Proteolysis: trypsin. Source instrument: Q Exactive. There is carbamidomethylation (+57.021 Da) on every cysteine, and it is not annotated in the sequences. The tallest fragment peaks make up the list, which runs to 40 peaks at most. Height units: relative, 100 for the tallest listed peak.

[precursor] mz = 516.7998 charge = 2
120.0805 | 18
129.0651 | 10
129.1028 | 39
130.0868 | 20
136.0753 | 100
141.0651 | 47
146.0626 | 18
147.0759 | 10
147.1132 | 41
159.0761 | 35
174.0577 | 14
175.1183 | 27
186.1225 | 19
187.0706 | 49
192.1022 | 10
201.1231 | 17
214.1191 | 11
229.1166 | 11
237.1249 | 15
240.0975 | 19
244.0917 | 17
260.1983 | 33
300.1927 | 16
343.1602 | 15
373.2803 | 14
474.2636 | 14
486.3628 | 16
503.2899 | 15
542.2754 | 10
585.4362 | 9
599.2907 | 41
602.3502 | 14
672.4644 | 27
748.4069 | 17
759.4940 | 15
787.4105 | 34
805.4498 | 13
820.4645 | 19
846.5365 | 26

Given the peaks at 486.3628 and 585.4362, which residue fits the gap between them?
gap=99.0734; residue=valine (V); residue mass=99.0684

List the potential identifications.
ADSSSVLIIK, probability 0.99

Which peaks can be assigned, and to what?
129.1028 y(1)-H2O
130.0868 y(1)-NH3
147.1132 y(1)
159.0761 a(2)
187.0706 b(2)
260.1983 y(2)
300.1927 SVL internal
373.2803 y(3)
486.3628 y(4)
585.4362 y(5)
672.4644 y(6)
759.4940 y(7)
846.5365 y(8)